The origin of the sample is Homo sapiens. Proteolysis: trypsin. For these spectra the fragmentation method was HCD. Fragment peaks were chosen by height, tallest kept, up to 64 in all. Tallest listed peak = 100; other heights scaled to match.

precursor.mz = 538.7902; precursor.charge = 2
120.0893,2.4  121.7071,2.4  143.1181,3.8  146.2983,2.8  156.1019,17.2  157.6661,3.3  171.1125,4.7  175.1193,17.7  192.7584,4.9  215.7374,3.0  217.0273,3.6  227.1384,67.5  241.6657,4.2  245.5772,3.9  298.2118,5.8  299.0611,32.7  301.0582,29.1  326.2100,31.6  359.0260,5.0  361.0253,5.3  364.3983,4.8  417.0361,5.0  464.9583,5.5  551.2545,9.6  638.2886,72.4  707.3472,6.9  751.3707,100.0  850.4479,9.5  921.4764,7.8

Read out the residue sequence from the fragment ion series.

The neutral mass of the precursor (m/z 538.7902, 2+) is 1075.566 Da.

Stepping through the y ions from the C-terminus, beginning from water plus a proton (19.018):
y1 175.1193: +156.1015 = R
y? 551.2545: +376.1352 = a gap that this step does not resolve
y? 638.2886: +87.0341 = S
y? 751.3707: +113.0821 = L/I
y? 850.4479: +99.0772 = V
y? 921.4764: +71.0285 = A
From: last y ion; to: whole peptide (MH+); difference: 155.10 = L/I with the terminal +42.01

b series, read from the N-terminus, beginning at a proton (1.007):
b1 156.1019: +155.0946 = L/I with the terminal +42.01
b2 227.1384: +71.0365 = A
b3 326.2100: +99.0716 = V

Reading, N- to C-terminus: [Acetyl]-LAVLS<376.1352>R (unresolved stretches are given as masses). Leu and Ile weigh the same, so both are written L.

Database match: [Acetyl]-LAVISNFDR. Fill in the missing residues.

Gap 376.1352 -> NFD (376.138)
The whole peptide comes to 1075.566 Da, against 1075.566 measured.

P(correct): 0.99
Peak assignments: 143.12 -> internal AV-CO | 156.10 -> b(1) | 171.11 -> internal AV | 175.12 -> y(1) | 227.14 -> b(2) | 298.21 -> a(3) | 326.21 -> b(3) | 551.25 -> y(4) | 638.29 -> y(5) | 751.37 -> y(6) | 850.45 -> y(7) | 921.48 -> y(8)